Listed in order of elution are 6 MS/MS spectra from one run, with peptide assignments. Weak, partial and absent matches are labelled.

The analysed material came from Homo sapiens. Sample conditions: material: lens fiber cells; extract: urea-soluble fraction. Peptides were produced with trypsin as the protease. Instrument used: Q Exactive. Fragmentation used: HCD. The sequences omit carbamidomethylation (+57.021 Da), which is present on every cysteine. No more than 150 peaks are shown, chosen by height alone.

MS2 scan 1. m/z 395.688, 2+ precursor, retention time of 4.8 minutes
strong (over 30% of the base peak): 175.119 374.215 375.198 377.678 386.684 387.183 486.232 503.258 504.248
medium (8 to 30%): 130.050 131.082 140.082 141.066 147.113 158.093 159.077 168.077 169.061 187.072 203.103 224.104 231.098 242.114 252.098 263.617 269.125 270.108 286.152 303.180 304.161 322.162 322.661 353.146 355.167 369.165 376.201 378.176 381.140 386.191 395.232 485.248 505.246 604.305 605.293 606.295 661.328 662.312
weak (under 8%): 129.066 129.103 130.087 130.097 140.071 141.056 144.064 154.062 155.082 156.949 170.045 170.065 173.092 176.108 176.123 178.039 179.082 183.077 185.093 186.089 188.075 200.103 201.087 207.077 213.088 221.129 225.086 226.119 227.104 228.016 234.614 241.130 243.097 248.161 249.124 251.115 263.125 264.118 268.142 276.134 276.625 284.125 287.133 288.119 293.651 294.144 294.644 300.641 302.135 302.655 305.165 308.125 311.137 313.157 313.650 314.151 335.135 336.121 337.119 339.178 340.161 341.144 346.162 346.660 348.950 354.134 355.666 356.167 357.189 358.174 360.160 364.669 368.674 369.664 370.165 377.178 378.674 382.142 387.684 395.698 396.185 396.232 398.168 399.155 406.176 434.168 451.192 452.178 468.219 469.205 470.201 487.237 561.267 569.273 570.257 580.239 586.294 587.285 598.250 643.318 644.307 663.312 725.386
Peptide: Q(+0.98)GTEAQR
Match probability: 65%
Other contenders: QGTEAQ(+0.98)R (25%)
The fragments leave the site open.
Ions assigned, taking the likeliest candidate: 158.093 -> y1-NH3+ | 159.077 -> a2+ | 169.061 -> b2-H2O+ | 170.045 -> b2-NH3+ | 170.065 -> b2-H2O+ iso1 | 173.092 -> internal-EA-CO | 175.119 -> y1+ | 176.123 -> y1+ iso1 | 183.077 -> internal-EA-H2O | 187.072 -> b2+ | 188.075 -> b2+ iso1 | 200.103 -> internal-AQ | 201.087 -> internal-EA | 203.103 -> internal-TE-CO | 213.088 -> internal-TE-H2O | 231.098 -> internal-TE | 270.108 -> b3-H2O+ | 284.125 -> internal-TEA-H2O | 286.152 -> y2-NH3+ | 288.119 -> b3+ | 293.651 -> y5-H2O++ | 294.144 -> y5-NH3++ | 302.135 -> internal-TEA | 302.655 -> y5++ | 303.180 -> y2+ | 322.162 -> y6-H2O++ | 322.661 -> y6-H2O++ iso1 | 357.189 -> y3-NH3+ | 374.215 -> y3+ | 386.684 -> p-H2O++ | 387.183 -> p-H2O++ iso1 | 387.684 -> p-H2O++ iso2 | 399.155 -> b4-H2O+ | 485.248 -> y4-H2O+ | 486.232 -> y4-NH3+ | 487.237 -> y4-NH3+ iso1 | 503.258 -> y4+ | 586.294 -> y5-H2O+ | 587.285 -> y5-NH3+ | 598.250 -> b6-H2O+ | 604.305 -> y5+ | 643.318 -> y6-H2O+ | 644.307 -> y6-NH3+ | 661.328 -> y6+

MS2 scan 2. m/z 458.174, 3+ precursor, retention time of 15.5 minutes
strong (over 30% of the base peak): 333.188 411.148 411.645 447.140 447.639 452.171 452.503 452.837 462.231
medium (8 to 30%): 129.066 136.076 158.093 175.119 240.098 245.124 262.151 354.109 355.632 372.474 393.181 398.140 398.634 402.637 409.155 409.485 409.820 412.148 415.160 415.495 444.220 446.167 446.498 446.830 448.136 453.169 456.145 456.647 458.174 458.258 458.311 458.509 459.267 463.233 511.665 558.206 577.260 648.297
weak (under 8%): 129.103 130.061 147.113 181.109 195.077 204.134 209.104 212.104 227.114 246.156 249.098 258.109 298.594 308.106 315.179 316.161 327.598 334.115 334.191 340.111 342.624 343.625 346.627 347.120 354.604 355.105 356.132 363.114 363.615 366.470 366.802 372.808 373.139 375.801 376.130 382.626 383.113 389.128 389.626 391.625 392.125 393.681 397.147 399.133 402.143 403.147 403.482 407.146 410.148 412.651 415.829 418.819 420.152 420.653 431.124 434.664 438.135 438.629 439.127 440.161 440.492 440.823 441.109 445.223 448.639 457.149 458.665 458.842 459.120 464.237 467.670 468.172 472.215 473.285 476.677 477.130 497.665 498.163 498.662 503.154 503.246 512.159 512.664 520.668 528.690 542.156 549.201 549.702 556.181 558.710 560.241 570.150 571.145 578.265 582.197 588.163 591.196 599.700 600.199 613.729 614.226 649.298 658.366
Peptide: EQYEHADEASR, carrying a calcium ion in place of two protons (+37.947 Da) at an undetermined site
Match probability: 90%
Ions assigned: 136.076 -> imm Y | 158.093 -> y1-NH3+ | 175.119 -> y1+ | 181.109 -> internal-HA-CO | 209.104 -> internal-HA | 240.098 -> b2-H2O+ | 245.124 -> y2-NH3+ | 258.109 -> b2+ | 262.151 -> y2+ | 315.179 -> y3-H2O+ | 316.161 -> y3-NH3+ | 333.188 -> y3+ | 334.191 -> y3+ iso1 | 354.109 -> b5-H2O++ | 354.604 -> b5-NH3++ | 355.105 -> b5-NH3++ iso1 | 363.114 -> b5++ | 363.615 -> b5++ iso1 | 372.474 -> y9+++ | 372.808 -> y9+++ iso1 | 373.139 -> y9+++ iso2 | 389.626 -> b6-H2O++ | 393.181 -> y7++ | 393.681 -> y7++ iso1 | 398.634 -> b6++ | 399.133 -> b6++ iso1 | 403.147 -> internal-DEAS | 415.160 -> y10+++ | 415.495 -> y10+++ iso1 | 415.829 -> y10+++ iso2 | 441.109 -> internal-QYE(+37.95)-H2O | 444.220 -> y4-H2O+ | 445.223 -> y4-H2O+ iso1 | 447.140 -> b7-H2O++ | 447.639 -> b7-H2O++ iso1 | 448.136 -> b7-H2O++ iso2 | 448.639 -> b7-H2O++ iso3 | 452.171 -> p-H2O+++ | 452.503 -> p-NH3+++ | 452.837 -> p-NH3+++ iso1 | 453.169 -> p-NH3+++ iso2 | 456.145 -> b7++ | 456.647 -> b7++ iso1 | 457.149 -> b7++ iso2 | 458.174 -> p+++ | 458.509 -> p+++ iso1 | 458.842 -> p+++ iso2 | 459.120 -> internal-QYE(+37.95) | 462.231 -> y4+ | 463.233 -> y4+ iso1 | 464.237 -> y4+ iso2 | 467.670 -> y8-H2O++ | 468.172 -> y8-H2O++ iso1 | 476.677 -> y8++ | 511.665 -> b8-H2O++ | 512.159 -> b8-NH3++ | 512.664 -> b8-NH3++ iso1 | 520.668 -> b8++ | 549.201 -> y9-H2O++ | 549.702 -> y9-H2O++ iso1 | 556.181 -> b9++ | 558.206 -> y9++ | 558.710 -> y9++ iso1 | 570.150 -> b4-H2O+ | 577.260 -> y5+ | 578.265 -> y5+ iso1 | 588.163 -> b4+ | 591.196 -> b10-NH3++ | 599.700 -> b10++ | 600.199 -> b10++ iso1 | 613.729 -> y10-NH3++ | 614.226 -> y10-NH3++ iso1 | 648.297 -> y6+ | 649.298 -> y6+ iso1

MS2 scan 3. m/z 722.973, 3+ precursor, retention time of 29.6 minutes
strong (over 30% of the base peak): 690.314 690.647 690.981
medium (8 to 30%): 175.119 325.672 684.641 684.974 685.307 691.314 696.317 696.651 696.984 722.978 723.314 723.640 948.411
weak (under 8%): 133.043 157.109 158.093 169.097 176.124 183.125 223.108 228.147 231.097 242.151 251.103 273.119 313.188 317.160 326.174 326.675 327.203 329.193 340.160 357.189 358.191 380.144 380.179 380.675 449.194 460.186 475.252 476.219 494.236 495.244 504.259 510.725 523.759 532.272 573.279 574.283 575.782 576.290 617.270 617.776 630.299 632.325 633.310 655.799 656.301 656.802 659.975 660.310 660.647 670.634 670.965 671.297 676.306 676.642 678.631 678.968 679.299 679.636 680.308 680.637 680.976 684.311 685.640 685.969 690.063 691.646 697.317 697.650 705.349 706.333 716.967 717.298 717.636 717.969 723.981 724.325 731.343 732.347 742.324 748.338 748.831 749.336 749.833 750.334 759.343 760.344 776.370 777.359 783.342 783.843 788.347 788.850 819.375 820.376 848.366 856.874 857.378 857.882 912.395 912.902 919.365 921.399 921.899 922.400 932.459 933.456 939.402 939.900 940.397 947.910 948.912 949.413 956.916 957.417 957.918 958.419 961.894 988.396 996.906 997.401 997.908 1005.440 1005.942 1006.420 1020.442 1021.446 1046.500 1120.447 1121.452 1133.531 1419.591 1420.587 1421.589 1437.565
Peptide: RAEFS(+79.97)GECSNLADRGFDR
Match probability: 99%
Ions assigned: 133.043 -> imm C(cam) | 157.109 -> y1-H2O+ | 158.093 -> y1-NH3+ | 175.119 -> y1+ | 176.124 -> y1+ iso1 | 228.147 -> b2+ | 273.119 -> y2-NH3+ | 317.160 -> y5-NH3++ | 325.672 -> y5++ | 326.174 -> y5++ iso1 | 326.675 -> y5++ iso2 | 329.193 -> a3+ | 340.160 -> b3-NH3+ | 357.189 -> b3+ | 358.191 -> b3+ iso1 | 380.179 -> b7-H3PO4++ | 460.186 -> b8-H3PO4++ | 475.252 -> y8++ | 494.236 -> y4+ | 495.244 -> y4+ iso1 | 504.259 -> b4+ | 523.759 -> y9-NH3++ | 532.272 -> y9++ | 573.279 -> b5-H3PO4+ | 574.283 -> b5-H3PO4+ iso1 | 575.782 -> y10++ | 617.270 -> b11-H3PO4++ | 617.776 -> b11-H3PO4++ iso1 | 630.299 -> b6-H3PO4+ | 632.325 -> y5-H2O+ | 633.310 -> y5-NH3+ | 655.799 -> y11++ | 656.301 -> y11++ iso1 | 656.802 -> y11++ iso2 | 690.314 -> p-H3PO4+++ | 690.647 -> p-H3PO4+++ iso1 | 690.981 -> p-H3PO4+++ iso2 | 691.314 -> p-H3PO4+++ iso3 | 716.967 -> p-H2O+++ | 717.298 -> p-NH3+++ | 717.636 -> p-NH3+++ iso1 | 717.969 -> p-NH3+++ iso2 | 722.978 -> p+++ | 723.314 -> p+++ iso1 | 748.338 -> y6-NH3+ | 748.831 -> y13++ | 749.336 -> y13++ iso1 | 749.833 -> y13++ iso2 | 750.334 -> y13++ iso3 | 759.343 -> b7-H3PO4+ | 760.344 -> b7-H3PO4+ iso1 | 783.342 -> y14-H3PO4++ | 783.843 -> y14-H3PO4++ iso1 | 788.347 -> b14-H3PO4++ | 788.850 -> b14-H3PO4++ iso1 | 819.375 -> y7-NH3+ | 820.376 -> y7-NH3+ iso1 | 856.874 -> y15-H3PO4++ | 857.378 -> y15-H3PO4++ iso1 | 857.882 -> y15-H3PO4++ iso2 | 921.399 -> y16-H3PO4++ | 921.899 -> y16-H3PO4++ iso1 | 922.400 -> y16-H3PO4++ iso2 | 932.459 -> y8-NH3+ | 933.456 -> y8-NH3+ iso1 | 947.910 -> b17-H3PO4++ | 948.411 -> b17-H3PO4++ iso1 | 948.912 -> b17-H3PO4++ iso2 | 949.413 -> b17-H3PO4++ iso3 | 956.916 -> y17-H3PO4++ | 957.417 -> y17-H3PO4++ iso1 | 957.918 -> y17-H3PO4++ iso2 | 958.419 -> y17-H3PO4++ iso3 | 988.396 -> b17-NH3++ | 996.906 -> b17++ | 997.401 -> b17++ iso1 | 997.908 -> b17++ iso2 | 1046.500 -> y9-NH3+ | 1120.447 -> b10-H3PO4+ | 1121.452 -> b10-H3PO4+ iso1 | 1133.531 -> y10-NH3+ | 1419.591 -> b13-H3PO4+ | 1420.587 -> b13-H3PO4+ iso1 | 1421.589 -> b13-H3PO4+ iso2

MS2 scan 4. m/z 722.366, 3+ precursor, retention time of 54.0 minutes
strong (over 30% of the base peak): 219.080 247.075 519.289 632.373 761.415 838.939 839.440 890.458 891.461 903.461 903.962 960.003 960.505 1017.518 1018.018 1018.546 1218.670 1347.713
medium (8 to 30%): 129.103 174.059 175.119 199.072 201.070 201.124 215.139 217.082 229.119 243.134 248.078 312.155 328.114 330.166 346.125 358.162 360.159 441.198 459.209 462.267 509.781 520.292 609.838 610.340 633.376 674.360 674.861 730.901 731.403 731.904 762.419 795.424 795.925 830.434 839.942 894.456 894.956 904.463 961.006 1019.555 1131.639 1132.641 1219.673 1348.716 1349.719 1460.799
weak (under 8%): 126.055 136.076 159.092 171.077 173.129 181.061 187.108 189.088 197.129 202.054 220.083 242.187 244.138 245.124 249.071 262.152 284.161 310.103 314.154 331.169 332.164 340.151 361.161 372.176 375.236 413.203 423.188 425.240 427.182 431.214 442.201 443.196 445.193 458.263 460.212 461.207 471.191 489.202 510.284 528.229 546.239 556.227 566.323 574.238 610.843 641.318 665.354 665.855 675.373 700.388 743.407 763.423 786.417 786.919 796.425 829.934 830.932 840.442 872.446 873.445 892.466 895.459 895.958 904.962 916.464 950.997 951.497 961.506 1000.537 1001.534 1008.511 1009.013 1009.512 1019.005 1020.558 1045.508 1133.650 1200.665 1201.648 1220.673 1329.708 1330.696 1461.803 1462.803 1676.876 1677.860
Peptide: MDLESQ(+0.98)IESLKEELGSLSR
Match probability: 90%
Ions assigned: 173.129 -> internal-SL-CO | 175.119 -> y1+ | 189.088 -> internal-ES-CO | 199.072 -> internal-ES-H2O | 201.124 -> internal-SL | 215.139 -> internal-LE-CO | 217.082 -> internal-ES | 219.080 -> a2+ | 220.083 -> a2+ iso1 | 229.119 -> internal-DL | 242.187 -> internal-LK | 243.134 -> internal-LE | 244.138 -> internal-LE iso1 | 245.124 -> y2-NH3+ | 247.075 -> b2+ | 248.078 -> b2+ iso1 | 262.152 -> y2+ | 312.155 -> internal-LES-H2O | 328.114 -> internal-ESQ(+0.98)-H2O | 330.166 -> internal-LES | 331.169 -> internal-LES iso1 | 332.164 -> a3+ | 340.151 -> internal-DLE-H2O | 346.125 -> internal-ESQ(+0.98) | 358.162 -> internal-DLE | 360.159 -> b3+ | 361.161 -> b3+ iso1 | 372.176 -> internal-Q(+0.98)IE | 375.236 -> y3+ | 445.193 -> internal-DLES | 458.263 -> internal-ESLK | 459.209 -> internal-LESQ(+0.98) | 460.212 -> internal-LESQ(+0.98) iso1 | 461.207 -> a4+ | 462.267 -> y4+ | 471.191 -> b4-H2O+ | 489.202 -> b4+ | 509.781 -> y9++ | 510.284 -> y9++ iso1 | 519.289 -> y5+ | 520.292 -> y5+ iso1 | 566.323 -> y10++ | 609.838 -> y11++ | 610.340 -> y11++ iso1 | 610.843 -> y11++ iso2 | 632.373 -> y6+ | 633.376 -> y6+ iso1 | 665.354 -> y12-H2O++ | 665.855 -> y12-H2O++ iso1 | 674.360 -> y12++ | 674.861 -> y12++ iso1 | 730.901 -> y13++ | 731.403 -> y13++ iso1 | 731.904 -> y13++ iso2 | 743.407 -> y7-H2O+ | 761.415 -> y7+ | 762.419 -> y7+ iso1 | 763.423 -> y7+ iso2 | 786.417 -> y14-H2O++ | 786.919 -> y14-H2O++ iso1 | 795.424 -> y14++ | 795.925 -> y14++ iso1 | 796.425 -> y14++ iso2 | 829.934 -> y15-H2O++ | 830.434 -> y15-NH3++ | 830.932 -> y15-NH3++ iso1 | 838.939 -> y15++ | 839.440 -> y15++ iso1 | 839.942 -> y15++ iso2 | 840.442 -> y15++ iso3 | 872.446 -> y8-H2O+ | 873.445 -> y8-H2O+ iso1 | 890.458 -> y8+ | 891.461 -> y8+ iso1 | 892.466 -> y8+ iso2 | 894.456 -> y16-H2O++ | 894.956 -> y16-H2O++ iso1 | 895.459 -> y16-H2O++ iso2 | 895.958 -> y16-H2O++ iso3 | 903.461 -> y16++ | 903.962 -> y16++ iso1 | 904.463 -> y16++ iso2 | 904.962 -> y16++ iso3 | 950.997 -> y17-H2O++ | 951.497 -> y17-H2O++ iso1 | 960.003 -> y17++ | 960.505 -> y17++ iso1 | 961.006 -> y17++ iso2 | 961.506 -> y17++ iso3 | 1000.537 -> y9-H2O+ | 1001.534 -> y9-H2O+ iso1 | 1008.511 -> y18-H2O++ | 1009.013 -> y18-H2O++ iso1 | 1009.512 -> y18-H2O++ iso2 | 1017.518 -> y18++ | 1018.018 -> y18++ iso1 | 1018.546 -> y9+ | 1019.555 -> y9+ iso1 | 1020.558 -> y9+ iso2 | 1131.639 -> y10+ | 1132.641 -> y10+ iso1 | 1133.650 -> y10+ iso2 | 1200.665 -> y11-H2O+ | 1201.648 -> y11-NH3+ | 1218.670 -> y11+ | 1219.673 -> y11+ iso1 | 1220.673 -> y11+ iso2 | 1329.708 -> y12-H2O+ | 1347.713 -> y12+ | 1348.716 -> y12+ iso1 | 1349.719 -> y12+ iso2 | 1460.799 -> y13+ | 1461.803 -> y13+ iso1 | 1462.803 -> y13+ iso2 | 1676.876 -> y15+

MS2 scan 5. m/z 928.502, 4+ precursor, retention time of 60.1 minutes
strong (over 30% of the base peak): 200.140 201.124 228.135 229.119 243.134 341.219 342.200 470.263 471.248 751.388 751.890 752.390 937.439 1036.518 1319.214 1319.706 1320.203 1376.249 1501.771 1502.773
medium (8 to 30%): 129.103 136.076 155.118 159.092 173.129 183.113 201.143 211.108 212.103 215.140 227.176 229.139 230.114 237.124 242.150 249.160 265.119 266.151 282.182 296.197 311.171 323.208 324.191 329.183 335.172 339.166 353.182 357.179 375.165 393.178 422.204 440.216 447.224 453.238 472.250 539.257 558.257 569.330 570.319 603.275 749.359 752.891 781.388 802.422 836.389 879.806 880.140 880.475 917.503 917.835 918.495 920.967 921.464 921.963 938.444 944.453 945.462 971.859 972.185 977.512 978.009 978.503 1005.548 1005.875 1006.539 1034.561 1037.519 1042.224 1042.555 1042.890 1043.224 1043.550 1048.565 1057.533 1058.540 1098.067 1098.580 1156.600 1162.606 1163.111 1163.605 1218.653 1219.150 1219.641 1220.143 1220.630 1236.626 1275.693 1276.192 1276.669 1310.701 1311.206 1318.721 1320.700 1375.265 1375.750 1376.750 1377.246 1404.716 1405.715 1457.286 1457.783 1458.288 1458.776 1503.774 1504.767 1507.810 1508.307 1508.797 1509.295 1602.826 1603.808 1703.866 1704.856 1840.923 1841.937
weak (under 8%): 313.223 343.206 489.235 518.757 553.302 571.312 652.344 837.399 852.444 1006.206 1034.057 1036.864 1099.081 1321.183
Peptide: NLLEVQTYISILQ(+0.98)QIIHTTPPASIVTSGMREEK
Match probability: 80%
Other contenders: NLLEVQTYISILQQ(+0.98)IIHTTPPASIVTSGMREEK (20%)
The fragments leave the site open.
Ions assigned, taking the likeliest candidate: 129.103 -> y1-H2O+ | 136.076 -> imm Y | 173.129 -> internal-IS-CO | 183.113 -> internal-IS-H2O | 200.140 -> a2+ | 201.124 -> internal-IS | 201.143 -> a2+ iso1 | 211.108 -> b2-NH3+ | 212.103 -> internal-QT-H2O | 215.140 -> internal-LE-CO | 227.176 -> internal-LL | 228.135 -> b2+ | 229.119 -> internal-EV | 229.139 -> b2+ iso1 | 230.114 -> internal-QT | 237.124 -> internal-TY-CO | 242.150 -> internal-QI | 243.134 -> internal-LE | 265.119 -> internal-TY | 266.151 -> internal-PPA | 311.171 -> internal-VQT-H2O | 313.223 -> a3+ | 323.208 -> b3-H2O+ | 324.191 -> b3-NH3+ | 329.183 -> internal-VQT | 339.166 -> internal-EVQ-H2O | 341.219 -> b3+ | 353.182 -> internal-PPAS | 357.179 -> internal-EVQ | 375.165 -> internal-QTY-H2O | 393.178 -> internal-QTY | 453.238 -> b4-NH3+ | 470.263 -> b4+ | 518.757 -> y9++ | 569.330 -> b5+ | 749.359 -> y6+ | 751.388 -> y14++ | 751.890 -> y14++ iso1 | 752.390 -> y14++ iso2 | 752.891 -> y14++ iso3 | 836.389 -> y7+ | 837.399 -> y7+ iso1 | 852.444 -> y16++ | 879.806 -> y24+++ | 880.140 -> y24+++ iso1 | 880.475 -> y24+++ iso2 | 917.503 -> y25+++ | 917.835 -> y25+++ iso1 | 920.967 -> y17++ | 921.464 -> y17++ iso1 | 921.963 -> y17++ iso2 | 937.439 -> y8+ | 938.444 -> y8+ iso1 | 971.859 -> y26+++ | 972.185 -> y26+++ iso1 | 977.512 -> y18++ | 978.009 -> y18++ iso1 | 978.503 -> y18++ iso2 | 1005.548 -> y27+++ | 1005.875 -> y27+++ iso1 | 1006.206 -> y27+++ iso2 | 1006.539 -> y27+++ iso3 | 1034.057 -> y19++ | 1034.561 -> y19++ iso1 | 1036.518 -> y9+ | 1037.519 -> y9+ iso1 | 1098.067 -> y20++ | 1162.606 -> y21++ | 1163.111 -> y21++ iso1 | 1163.605 -> y21++ iso2 | 1219.150 -> y22++ | 1219.641 -> y22++ iso1 | 1220.143 -> y22++ iso2 | 1236.626 -> y11+ | 1275.693 -> y23++ | 1276.192 -> y23++ iso1 | 1319.214 -> y24++ | 1319.706 -> y24++ iso1 | 1320.203 -> y24++ iso2 | 1320.700 -> y24++ iso3 | 1375.750 -> y25++ | 1376.249 -> y25++ iso1 | 1376.750 -> y25++ iso2 | 1377.246 -> y25++ iso3 | 1404.716 -> y13+ | 1405.715 -> y13+ iso1 | 1457.286 -> y26++ | 1457.783 -> y26++ iso1 | 1458.288 -> y26++ iso2 | 1501.771 -> y14+ | 1502.773 -> y14+ iso1 | 1503.774 -> y14+ iso2 | 1504.767 -> y14+ iso3 | 1507.810 -> y27++ | 1508.307 -> y27++ iso1 | 1508.797 -> y27++ iso2 | 1509.295 -> y27++ iso3 | 1602.826 -> y15+ | 1703.866 -> y16+ | 1704.856 -> y16+ iso1 | 1840.923 -> y17+ | 1841.937 -> y17+ iso1

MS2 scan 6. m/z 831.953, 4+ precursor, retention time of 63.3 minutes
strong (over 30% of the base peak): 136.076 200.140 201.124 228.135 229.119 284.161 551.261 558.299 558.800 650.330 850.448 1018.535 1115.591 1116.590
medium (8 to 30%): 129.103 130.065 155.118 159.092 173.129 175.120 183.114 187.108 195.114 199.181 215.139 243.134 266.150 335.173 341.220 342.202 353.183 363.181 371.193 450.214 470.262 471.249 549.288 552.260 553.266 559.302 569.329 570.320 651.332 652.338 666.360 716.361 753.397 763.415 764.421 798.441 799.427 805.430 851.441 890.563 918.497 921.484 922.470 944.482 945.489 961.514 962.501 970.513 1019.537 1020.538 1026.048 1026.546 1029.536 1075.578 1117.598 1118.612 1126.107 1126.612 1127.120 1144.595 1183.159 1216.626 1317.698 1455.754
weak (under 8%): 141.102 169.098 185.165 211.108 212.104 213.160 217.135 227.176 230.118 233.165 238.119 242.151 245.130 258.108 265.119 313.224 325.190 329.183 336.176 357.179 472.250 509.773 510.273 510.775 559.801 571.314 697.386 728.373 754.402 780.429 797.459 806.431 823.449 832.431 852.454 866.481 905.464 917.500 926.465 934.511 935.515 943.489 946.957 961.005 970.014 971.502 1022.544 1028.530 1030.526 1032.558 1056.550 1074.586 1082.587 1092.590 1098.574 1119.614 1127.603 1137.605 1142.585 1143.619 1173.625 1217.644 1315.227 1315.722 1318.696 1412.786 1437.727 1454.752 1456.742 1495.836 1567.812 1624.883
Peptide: NLLEVQTYISILQ(+0.98)QIIHTTPPASIVTSGMR
Match probability: 50%
Other contenders: NLLEVQTYISILQQ(+0.98)IIHTTPPASIVTSGMR (45%)
The fragments leave the site open.
Ions assigned, taking the likeliest candidate: 136.076 -> imm Y | 141.102 -> internal-PA-CO | 169.098 -> internal-PA | 173.129 -> internal-IS-CO | 175.120 -> y1+ | 183.114 -> internal-IS-H2O | 185.165 -> internal-IV-CO | 195.114 -> internal-PP | 199.181 -> internal-LL-CO | 200.140 -> a2+ | 201.124 -> internal-IS | 211.108 -> b2-NH3+ | 213.160 -> internal-IV | 215.139 -> internal-LE-CO | 227.176 -> internal-LL | 228.135 -> b2+ | 229.119 -> internal-EV | 242.151 -> internal-QI | 243.134 -> internal-LE | 258.108 -> internal-Q(+0.98)Q | 265.119 -> internal-TY | 266.150 -> internal-PPA | 313.224 -> a3+ | 329.183 -> internal-VQT | 341.220 -> b3+ | 342.202 -> internal-LEV | 353.183 -> internal-PPAS | 357.179 -> internal-EVQ | 363.181 -> y3+ | 371.193 -> internal-LQ(+0.98)Q | 450.214 -> y4+ | 470.262 -> b4+ | 509.773 -> y10++ | 510.273 -> y10++ iso1 | 510.775 -> y10++ iso2 | 549.288 -> y11-H2O++ | 551.261 -> y5+ | 552.260 -> y5+ iso1 | 553.266 -> y5+ iso2 | 558.299 -> y11++ | 558.800 -> y11++ iso1 | 559.302 -> y11++ iso2 | 559.801 -> y11++ iso3 | 569.329 -> b5+ | 650.330 -> y6+ | 651.332 -> y6+ iso1 | 652.338 -> y6+ iso2 | 697.386 -> b6+ | 763.415 -> y7+ | 764.421 -> y7+ iso1 | 780.429 -> b7-H2O+ | 798.441 -> b7+ | 850.448 -> y8+ | 921.484 -> y9+ | 943.489 -> b8-H2O+ | 944.482 -> b8-NH3+ | 945.489 -> b8-NH3+ iso1 | 961.005 -> y18-NH3++ | 1018.535 -> y10+ | 1019.537 -> y10+ iso1 | 1020.538 -> y10+ iso2 | 1026.048 -> y19++ | 1026.546 -> y19++ iso1 | 1074.586 -> b9+ | 1082.587 -> y20++ | 1098.574 -> y11-NH3+ | 1115.591 -> y11+ | 1116.590 -> y11+ iso1 | 1117.598 -> y11+ iso2 | 1126.107 -> y21++ | 1126.612 -> y21++ iso1 | 1127.120 -> y21++ iso2 | 1143.619 -> b10-H2O+ | 1144.595 -> b10-NH3+ | 1216.626 -> y12+ | 1317.698 -> y13+ | 1318.696 -> y13+ iso1 | 1437.727 -> y14-NH3+ | 1454.752 -> y14+ | 1455.754 -> y14+ iso1 | 1567.812 -> y15+